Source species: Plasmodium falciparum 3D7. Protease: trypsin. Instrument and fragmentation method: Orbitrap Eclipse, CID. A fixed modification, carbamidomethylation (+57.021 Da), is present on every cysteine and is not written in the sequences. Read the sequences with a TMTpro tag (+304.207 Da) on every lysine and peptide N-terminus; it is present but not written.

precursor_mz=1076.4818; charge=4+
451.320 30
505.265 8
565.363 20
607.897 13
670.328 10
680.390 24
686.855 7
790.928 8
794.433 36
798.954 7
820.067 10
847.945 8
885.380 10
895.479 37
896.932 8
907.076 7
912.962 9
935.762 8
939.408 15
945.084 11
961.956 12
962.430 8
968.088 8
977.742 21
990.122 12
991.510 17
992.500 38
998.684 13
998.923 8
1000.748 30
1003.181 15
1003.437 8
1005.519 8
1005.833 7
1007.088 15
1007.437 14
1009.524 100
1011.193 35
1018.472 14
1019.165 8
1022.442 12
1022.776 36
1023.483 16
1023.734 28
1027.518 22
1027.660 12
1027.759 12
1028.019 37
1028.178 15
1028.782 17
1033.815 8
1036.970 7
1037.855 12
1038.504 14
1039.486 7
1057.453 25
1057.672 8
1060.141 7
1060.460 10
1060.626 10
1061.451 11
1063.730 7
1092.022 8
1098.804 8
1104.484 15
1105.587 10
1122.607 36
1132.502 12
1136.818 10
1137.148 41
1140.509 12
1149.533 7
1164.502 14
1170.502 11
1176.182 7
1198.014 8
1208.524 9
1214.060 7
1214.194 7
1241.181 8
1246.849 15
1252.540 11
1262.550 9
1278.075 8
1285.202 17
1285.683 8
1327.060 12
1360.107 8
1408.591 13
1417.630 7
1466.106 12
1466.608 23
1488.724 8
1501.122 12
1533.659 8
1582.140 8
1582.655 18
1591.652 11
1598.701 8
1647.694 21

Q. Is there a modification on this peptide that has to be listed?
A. The answer is yes: phosphorylation on S6 and phosphorylation on S7.

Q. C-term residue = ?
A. That is lysine (K).

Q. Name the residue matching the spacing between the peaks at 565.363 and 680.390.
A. Spacing 115.027 -> aspartate (D), residue mass 115.027.

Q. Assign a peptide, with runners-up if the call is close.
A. KIHVQS(ph)S(ph)EDENEDDEEYDSYINTNDNK
How sure: near certain

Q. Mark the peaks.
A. 1009.524 is y6, 992.500 is y6-17, 895.479 is y5, 794.433 is y4, 1122.607 is y7, 451.320 is y1, 680.390 is y3, 1466.608 is b18(2+) 13C, 977.742 is b18(3+), 1647.694 is b21(2+), 565.363 is y2, 1582.655 is b20-17(2+), 991.510 is y6-18, 1246.849 is b25(3+), 939.408 is b17(3+), 1018.472 is b11(2+), 1408.591 is b17(2+), 607.897 is b5(2+), 1327.060 is b16(2+), 1501.122 is b19-17(2+), 1140.509 is b13(2+), 1466.106 is b18(2+), 1170.502 is b23(3+), 1061.451 is y15-17(2+), 1105.587 is y7-17, 1136.818 is b22(3+), 1208.524 is b24(3+), 1262.550 is b15(2+), 505.265 is y6(2+), 1582.140 is b20-18(2+), 1198.014 is b14(2+), 896.932 is b9(2+), 1098.804 is b21(3+), 847.945 is b9-98(2+), 1285.683 is y8, 1598.701 is b21-98(2+), 1278.075 is b16-98(2+), 686.855 is y9(2+)

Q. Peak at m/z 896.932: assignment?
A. m/z 896.932 is due to b9(2+), that is, the first 9 residues (KIHVQSSED), charge 2+.

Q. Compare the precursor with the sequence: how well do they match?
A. Computed m/z 1076.4819, giving -0.1 ppm error.

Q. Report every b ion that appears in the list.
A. b5, b9, b11, b13, b14, b15, b16, b17, b18, b21, b22, b23, b24 and b25.